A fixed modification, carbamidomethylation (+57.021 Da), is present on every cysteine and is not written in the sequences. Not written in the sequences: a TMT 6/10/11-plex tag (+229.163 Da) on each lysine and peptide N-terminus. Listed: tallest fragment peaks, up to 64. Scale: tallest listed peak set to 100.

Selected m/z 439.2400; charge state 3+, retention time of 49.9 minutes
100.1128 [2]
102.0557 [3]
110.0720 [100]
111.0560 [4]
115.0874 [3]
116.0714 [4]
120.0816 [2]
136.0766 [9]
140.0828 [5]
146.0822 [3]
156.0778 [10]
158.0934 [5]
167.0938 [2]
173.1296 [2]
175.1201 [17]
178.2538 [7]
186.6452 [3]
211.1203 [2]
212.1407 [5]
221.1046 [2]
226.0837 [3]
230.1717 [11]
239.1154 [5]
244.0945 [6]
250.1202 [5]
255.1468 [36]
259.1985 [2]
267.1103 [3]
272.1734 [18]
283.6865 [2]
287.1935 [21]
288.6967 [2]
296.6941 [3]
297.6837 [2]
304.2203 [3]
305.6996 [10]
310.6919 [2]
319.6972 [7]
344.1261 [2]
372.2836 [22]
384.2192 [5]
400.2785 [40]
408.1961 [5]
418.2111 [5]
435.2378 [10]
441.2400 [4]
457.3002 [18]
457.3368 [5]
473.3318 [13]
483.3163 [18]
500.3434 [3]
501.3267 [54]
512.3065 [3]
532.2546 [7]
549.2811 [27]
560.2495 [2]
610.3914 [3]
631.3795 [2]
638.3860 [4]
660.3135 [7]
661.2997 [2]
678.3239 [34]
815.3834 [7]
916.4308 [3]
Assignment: GITHENYPR
Match probability: 99%
Molecular formula: C55[13C]4H91N16[15N]O17
Monoisotopic mass: 1314.6883 Da
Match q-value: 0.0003
Protein's organism: Desulfitobacterium hafniense
Measured neutral mass: 1314.698 Da
Order not shown by the fragments: none
Peak annotations:
100.1128 [2] "?"
102.0557 [3] "imm. E"
110.0720 [100] "imm. H"
111.0560 [4] "?"
115.0874 [3] "?"
116.0714 [4] "?"
120.0816 [2] "?"
136.0766 [9] "imm. Y"
140.0828 [5] "?"
146.0822 [3] "?"
156.0778 [10] "?"
158.0934 [5] "y1-NH3"
167.0938 [2] "?"
173.1296 [2] "?"
175.1201 [17] "y1"
178.2538 [7] "?"
186.6452 [3] "?"
211.1203 [2] "internal-TH-CO"
212.1407 [5] "?"
221.1046 [2] "internal-TH-H2O"
226.0837 [3] "internal-EN-H2O"
230.1717 [11] "tag ion"
239.1154 [5] "internal-TH"
244.0945 [6] "internal-EN"
250.1202 [5] "?"
255.1468 [36] "y2-NH3"
259.1985 [2] "a1"
267.1103 [3] "internal-HE"
272.1734 [18] "y2"
283.6865 [2] "?"
287.1935 [21] "b1"
288.6967 [2] "?"
296.6941 [3] "?"
297.6837 [2] "?"
304.2203 [3] "?"
305.6996 [10] "?"
310.6919 [2] "b4-H2O²⁺"
319.6972 [7] "b4²⁺"
344.1261 [2] "?"
372.2836 [22] "a2"
384.2192 [5] "b5²⁺"
400.2785 [40] "b2"
408.1961 [5] "y6²⁺"
418.2111 [5] "y3-NH3"
435.2378 [10] "y3"
441.2400 [4] "b6²⁺"
457.3002 [18] "?"
457.3368 [5] "?"
473.3318 [13] "a3"
483.3163 [18] "b3-H2O"
500.3434 [3] "?"
501.3267 [54] "b3"
512.3065 [3] "?"
532.2546 [7] "y4-NH3"
549.2811 [27] "y4"
560.2495 [2] "?"
610.3914 [3] "a4"
631.3795 [2] "?"
638.3860 [4] "b4"
660.3135 [7] "y5-H2O"
661.2997 [2] "y5-NH3"
678.3239 [34] "y5"
815.3834 [7] "y6"
916.4308 [3] "y7"

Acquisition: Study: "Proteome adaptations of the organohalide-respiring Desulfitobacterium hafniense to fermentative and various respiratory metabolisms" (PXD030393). Biological source: Desulfitobacterium hafniense DCB-2. Experimental condition: strain: DCB-2; material: cells; extract: OFF-Gel peptide fraction; fraction: 10. Enzyme used for proteolysis: trypsin. Instrument = Orbitrap Fusion Lumos; fragmentation = HCD.